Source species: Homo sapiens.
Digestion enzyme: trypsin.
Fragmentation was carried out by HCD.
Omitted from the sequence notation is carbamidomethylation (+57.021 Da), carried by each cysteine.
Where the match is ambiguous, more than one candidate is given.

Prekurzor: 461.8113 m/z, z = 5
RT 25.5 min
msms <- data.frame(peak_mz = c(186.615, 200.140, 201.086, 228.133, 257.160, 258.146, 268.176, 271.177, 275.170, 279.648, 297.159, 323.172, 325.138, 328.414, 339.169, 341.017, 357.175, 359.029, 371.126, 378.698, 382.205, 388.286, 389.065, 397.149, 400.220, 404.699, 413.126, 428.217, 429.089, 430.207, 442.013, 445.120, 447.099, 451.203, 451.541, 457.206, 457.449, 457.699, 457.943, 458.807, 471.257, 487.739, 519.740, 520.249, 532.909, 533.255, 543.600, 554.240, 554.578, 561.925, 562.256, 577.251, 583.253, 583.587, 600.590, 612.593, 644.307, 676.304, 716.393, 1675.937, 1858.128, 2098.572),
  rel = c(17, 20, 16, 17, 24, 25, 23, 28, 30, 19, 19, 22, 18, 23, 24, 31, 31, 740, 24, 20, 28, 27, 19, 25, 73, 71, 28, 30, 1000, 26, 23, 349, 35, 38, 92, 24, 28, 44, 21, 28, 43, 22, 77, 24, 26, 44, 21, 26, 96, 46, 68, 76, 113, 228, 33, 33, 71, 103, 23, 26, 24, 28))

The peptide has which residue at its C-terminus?
Lysine, written K.

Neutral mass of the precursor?
It is 2304.020 Da, since (m/z − 1.00728) × 5 gives that value.

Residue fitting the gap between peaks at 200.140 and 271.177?
Difference 71.037, in line with alanine (A) (residue mass 71.037).

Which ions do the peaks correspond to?
y_2 +QK	275.170
y_4 +EE	533.255
y_6²⁺ +M(+15.99)K	404.699
y_8²⁺ +TE	519.740
y_9²⁺ +D	577.251
y_11²⁺ +PT	676.304
y_11³⁺	451.203
y_14³⁺ +GDH	554.240
y_15³⁺ +S	583.253
b_2 +AK	200.140
b_3 +A	271.177
b_4 +E	400.220
b_5 +A	471.257
b_6²⁺ +S	279.648
y_2-H2O	257.160
y_2-NH3	258.146
y_8-CH4SO²⁺	487.739
y_11-CH4SO²⁺	644.307
b_4-H2O	382.205
y_15³⁺ isotope	583.587

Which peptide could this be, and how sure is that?
AKAEASSGDHPTDTEM(+15.99)KEEQK, near certain

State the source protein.
Peptidyl-prolyl cis-trans isomerase FKBP4 (FKBP4, Q02790), residues 425 to 445.

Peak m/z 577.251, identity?
That's y_9²⁺ at m/z 577.251, in other words the last 9 residues (DTEMKEEQK), charge 2+.

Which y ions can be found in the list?
y2, y4, y6, y8, y9, y11, y14 and y15.